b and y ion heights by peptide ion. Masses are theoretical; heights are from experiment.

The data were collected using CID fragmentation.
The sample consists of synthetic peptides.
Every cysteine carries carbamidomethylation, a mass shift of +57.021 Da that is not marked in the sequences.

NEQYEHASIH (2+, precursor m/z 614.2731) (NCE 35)
244.0928 -> I=18 <b2>
269.1608 -> I=11 <y2>
282.6481 -> I=3 <y5++>
356.1928 -> I=31 <y3>
372.1514 -> I=38 <b3>
401.1617 -> I=1 <b6++>
427.2299 -> I=35 <y4>
428.7010 -> I=7 <y7++>
436.6803 -> I=1 <b7++>
480.1963 -> I=1 <b8++>
492.7303 -> I=21 <y8++>
535.2147 -> I=21 <b4>
536.7383 -> I=4 <b9++>
557.2516 -> I=25 <y9++>
564.2889 -> I=55 <y5>
664.2573 -> I=10 <b5>
693.3315 -> I=47 <y6>
801.3162 -> I=23 <b6>
856.3948 -> I=100 <y7>
872.3533 -> I=33 <b7>
959.3854 -> I=16 <b8>
984.4534 -> I=33 <y8>
1072.4694 -> I=57 <b9>

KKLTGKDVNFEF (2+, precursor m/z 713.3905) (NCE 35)
257.1972 -> I=2 <b2>
370.2813 -> I=2 <b3>
435.7740 -> I=1 <b8++>
442.1973 -> I=1 <y3>
471.3289 -> I=2 <b4>
528.3504 -> I=4 <b5>
566.3297 -> I=24 <b10++>
630.8510 -> I=100 <b11++>
649.3430 -> I=20 <y11++>
655.3086 -> I=4 <y5>
656.4454 -> I=13 <b6>
771.4723 -> I=7 <b7>
870.5407 -> I=7 <b8>
955.4520 -> I=7 <y8>
984.5837 -> I=10 <b9>
1056.4996 -> I=8 <y9>
1131.6521 -> I=9 <b10>
1169.5837 -> I=8 <y10>
1297.6787 -> I=4 <y11>

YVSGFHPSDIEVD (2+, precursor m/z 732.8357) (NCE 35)
233.1132 -> I=8 <y2>
263.1390 -> I=7 <b2>
350.1711 -> I=2 <b3>
362.1558 -> I=3 <y3>
475.2399 -> I=2 <y4>
529.7431 -> I=1 <y9++>
552.2615 -> I=4 <b10++>
554.2609 -> I=2 <b5>
558.2538 -> I=2 <y10++>
590.2668 -> I=2 <y5>
601.7698 -> I=8 <y11++>
616.7828 -> I=100 <b11++>
651.3041 -> I=3 <y12++>
666.3170 -> I=88 <b12++>
677.2988 -> I=1 <y6>
691.3198 -> I=13 <b6>
774.3516 -> I=10 <y7>
875.4046 -> I=3 <b8>
911.4105 -> I=4 <y8>
990.4316 -> I=8 <b9>
1058.4789 -> I=1 <y9>
1103.5156 -> I=22 <b10>
1115.5004 -> I=6 <y10>
1202.5323 -> I=28 <y11>
1232.5582 -> I=74 <b11>
1331.6266 -> I=2 <b12>

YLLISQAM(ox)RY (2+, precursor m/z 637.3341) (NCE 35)
277.1547 -> I=34 <b2>
338.1823 -> I=12 <y2>
386.1763 -> I=1 <y6++>
390.2387 -> I=44 <b3>
442.7184 -> I=1 <y7++>
485.2177 -> I=13 <y3>
499.2604 -> I=14 <y8++>
503.3228 -> I=22 <b4>
546.7972 -> I=23 <b9++>
556.2548 -> I=21 <y4>
590.3548 -> I=7 <b5>
684.3134 -> I=16 <y5>
718.4134 -> I=5 <b6>
771.3454 -> I=100 <y6>
789.4505 -> I=6 <b7>
884.4294 -> I=36 <y7>
936.4859 -> I=5 <b8>
997.5135 -> I=30 <y8>
1092.5870 -> I=2 <b9>

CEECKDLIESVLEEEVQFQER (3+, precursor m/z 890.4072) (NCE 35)
290.0805 -> I=1 <b2>
304.1616 -> I=9 <y2>
411.6415 -> I=2 <b6++>
419.1231 -> I=1 <b3>
432.2201 -> I=19 <y3>
468.1835 -> I=2 <b7++>
524.7255 -> I=3 <b8++>
579.2885 -> I=73 <y4>
589.2468 -> I=5 <b9++>
597.2753 -> I=2 <y9++>
632.7628 -> I=7 <b10++>
653.8173 -> I=4 <y10++>
682.2971 -> I=7 <b11++>
703.3515 -> I=3 <y11++>
707.3471 -> I=54 <y5>
738.8391 -> I=18 <b12++>
746.8676 -> I=7 <y12++>
803.3604 -> I=20 <b13++>
806.4155 -> I=30 <y6>
811.3889 -> I=9 <y13++>
822.2757 -> I=4 <b6>
867.9308 -> I=32 <y14++>
924.4729 -> I=5 <y15++>
932.4030 -> I=43 <b15++>
935.4581 -> I=21 <y7>
981.9372 -> I=50 <b16++>
1046.0338 -> I=100 <y17++>
1048.4438 -> I=12 <b8>
1064.5007 -> I=19 <y8>
1119.5007 -> I=43 <b18++>
1126.0492 -> I=6 <y18++>
1177.4863 -> I=8 <b9>
1183.5299 -> I=46 <b19++>
1190.5704 -> I=3 <y19++>
1193.5433 -> I=14 <y9>
1248.0513 -> I=11 <b20++>
1264.5184 -> I=2 <b10>
1306.6273 -> I=9 <y10>
1363.5868 -> I=7 <b11>
1405.6958 -> I=2 <y11>
1476.6709 -> I=6 <b12>
1492.7278 -> I=1 <y12>
1605.7135 -> I=5 <b13>
1734.8545 -> I=1 <y14>

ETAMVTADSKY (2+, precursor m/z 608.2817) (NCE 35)
182.0812 -> I=15 <y1>
231.0975 -> I=3 <b2>
302.1347 -> I=6 <b3>
310.1761 -> I=10 <y2>
397.2082 -> I=16 <y3>
433.1751 -> I=6 <b4>
457.7180 -> I=3 <y8++>
493.2366 -> I=2 <y9++>
512.2351 -> I=22 <y4>
517.7448 -> I=16 <b10++>
532.2435 -> I=22 <b5>
543.7604 -> I=4 <y10++>
583.2722 -> I=25 <y5>
633.2913 -> I=4 <b6>
684.3199 -> I=100 <y6>
704.3284 -> I=4 <b7>
783.3883 -> I=41 <y7>
819.3553 -> I=7 <b8>
906.3873 -> I=7 <b9>
914.4288 -> I=9 <y8>
985.4659 -> I=11 <y9>
1034.4823 -> I=31 <b10>

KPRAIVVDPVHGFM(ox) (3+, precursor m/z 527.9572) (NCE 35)
166.0532 -> I=6 <y1>
283.6923 -> I=3 <b5++>
313.1216 -> I=3 <y2>
333.2265 -> I=27 <b6++>
352.1653 -> I=37 <y6++>
370.1431 -> I=6 <y3>
382.7607 -> I=39 <b7++>
409.6787 -> I=12 <y7++>
440.2742 -> I=100 <b8++>
453.2932 -> I=1 <b4>
459.2129 -> I=11 <y8++>
488.8005 -> I=3 <b9++>
507.2020 -> I=27 <y4>
508.7471 -> I=3 <y9++>
538.3348 -> I=7 <b10++>
566.3773 -> I=6 <b5>
606.2704 -> I=16 <y5>
635.3749 -> I=7 <b12++>
665.4457 -> I=25 <b6>
678.8583 -> I=1 <y12++>
703.3232 -> I=79 <y6>
708.9092 -> I=38 <b13++>
727.3846 -> I=45 <y13++>
764.5141 -> I=10 <b7>
818.3502 -> I=46 <y7>
879.5411 -> I=10 <b8>
917.4186 -> I=15 <y8>
1016.4870 -> I=1 <y9>

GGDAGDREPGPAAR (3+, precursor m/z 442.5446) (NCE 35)
159.1002 -> I=1 <y3++>
207.6266 -> I=8 <y4++>
230.0771 -> I=12 <b3>
284.6637 -> I=47 <y6++>
301.1143 -> I=20 <b4>
317.1932 -> I=2 <y3>
358.1357 -> I=5 <b5>
379.6568 -> I=18 <b8++>
414.2459 -> I=17 <y4>
427.2356 -> I=8 <y8++>
428.1832 -> I=6 <b9++>
456.6939 -> I=15 <b10++>
471.2674 -> I=8 <y5>
473.1627 -> I=2 <b6>
484.7491 -> I=13 <y9++>
505.2203 -> I=5 <b11++>
513.2598 -> I=100 <y10++>
540.7389 -> I=2 <b12++>
548.7783 -> I=25 <y11++>
568.3202 -> I=18 <y6>
606.2918 -> I=17 <y12++>
758.3064 -> I=16 <b8>
912.3806 -> I=2 <b10>

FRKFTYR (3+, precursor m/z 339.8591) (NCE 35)
175.1190 -> I=37 <y1>
220.1186 -> I=5 <y3++>
290.1737 -> I=74 <b4++>
293.6528 -> I=47 <y4++>
304.1768 -> I=37 <b2>
357.7003 -> I=11 <y5++>
422.2292 -> I=21 <b6++>
432.2718 -> I=100 <b3>
435.7509 -> I=5 <y6++>
439.2299 -> I=95 <y3>
586.2984 -> I=26 <y4>

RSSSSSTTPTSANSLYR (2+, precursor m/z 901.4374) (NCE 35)
331.1725 -> I=3 <b3>
338.1823 -> I=7 <y2>
418.2045 -> I=7 <b4>
451.2664 -> I=3 <y3>
505.2365 -> I=10 <b5>
538.2984 -> I=10 <y4>
540.2518 -> I=7 <b11++>
575.7704 -> I=3 <b12++>
592.2686 -> I=10 <b6>
649.3228 -> I=10 <y12++>
652.3413 -> I=31 <y5>
676.3079 -> I=17 <b14++>
693.3162 -> I=24 <b7>
723.3784 -> I=14 <y6>
732.8499 -> I=10 <b15++>
794.3639 -> I=100 <b8>
810.4105 -> I=17 <y7>
992.4644 -> I=31 <b10>
1008.5109 -> I=97 <y9>
1079.4963 -> I=10 <b11>
1109.5586 -> I=34 <y10>
1150.5334 -> I=31 <b12>
1210.6062 -> I=24 <y11>
1264.5764 -> I=24 <b13>
1297.6383 -> I=14 <y12>
1351.6084 -> I=21 <b14>
1384.6703 -> I=14 <y13>
1464.6925 -> I=31 <b15>
1471.7023 -> I=10 <y14>
1558.7344 -> I=21 <y15>
1627.7559 -> I=55 <b16>
1645.7664 -> I=38 <y16>

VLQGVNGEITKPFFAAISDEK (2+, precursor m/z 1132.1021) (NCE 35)
341.2183 -> I=4 <b3>
391.1823 -> I=6 <y3>
398.2398 -> I=4 <b4>
478.2144 -> I=32 <y4>
497.3082 -> I=8 <b5>
562.7848 -> I=2 <y10++>
570.3246 -> I=6 <b11++>
591.2985 -> I=22 <y5>
611.3511 -> I=6 <b6>
618.8510 -> I=4 <b12++>
626.8323 -> I=3 <y11++>
662.3356 -> I=23 <y6>
668.3726 -> I=5 <b7>
677.3561 -> I=2 <y12++>
692.3852 -> I=3 <b13++>
733.3727 -> I=25 <y7>
765.9194 -> I=4 <b14++>
797.4152 -> I=15 <b8>
798.4194 -> I=5 <y14++>
801.4379 -> I=7 <b15++>
826.9302 -> I=2 <y15++>
836.9565 -> I=4 <b16++>
880.4411 -> I=25 <y8>
883.9516 -> I=15 <y16++>
893.4985 -> I=22 <b17++>
910.4993 -> I=22 <b9>
933.4858 -> I=11 <y17++>
961.9965 -> I=27 <y18++>
994.5280 -> I=35 <b19++>
1011.5469 -> I=13 <b10>
1026.0259 -> I=33 <y19++>
1027.5095 -> I=17 <y9>
1059.0493 -> I=7 <b20++>
1082.5679 -> I=20 <y20++>
1124.5623 -> I=100 <y10>
1139.6418 -> I=4 <b11>
1236.6947 -> I=4 <b12>
1252.6572 -> I=44 <y11>
1353.7048 -> I=65 <y12>
1383.7631 -> I=15 <b13>
1466.7889 -> I=37 <y13>
1530.8315 -> I=9 <b14>
1595.8315 -> I=6 <y14>
1601.8687 -> I=9 <b15>
1652.8530 -> I=30 <y15>
1672.9058 -> I=7 <b16>
1766.8960 -> I=30 <y16>
1785.9897 -> I=22 <b17>
1865.9644 -> I=2 <y17>
1873.0219 -> I=4 <b18>
1922.9858 -> I=7 <y18>
1988.0487 -> I=27 <b19>

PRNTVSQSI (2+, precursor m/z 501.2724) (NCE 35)
219.1339 -> I=33 <y2>
254.1611 -> I=6 <b2>
284.6637 -> I=4 <b5++>
328.1797 -> I=3 <b6++>
347.1925 -> I=7 <y3>
368.2041 -> I=5 <b3>
392.2090 -> I=20 <b7++>
434.2245 -> I=26 <y4>
435.7250 -> I=54 <b8++>
469.2518 -> I=17 <b4>
533.2930 -> I=3 <y5>
568.3202 -> I=100 <b5>
655.3522 -> I=28 <b6>
748.3835 -> I=4 <y7>
783.4108 -> I=70 <b7>
870.4428 -> I=11 <b8>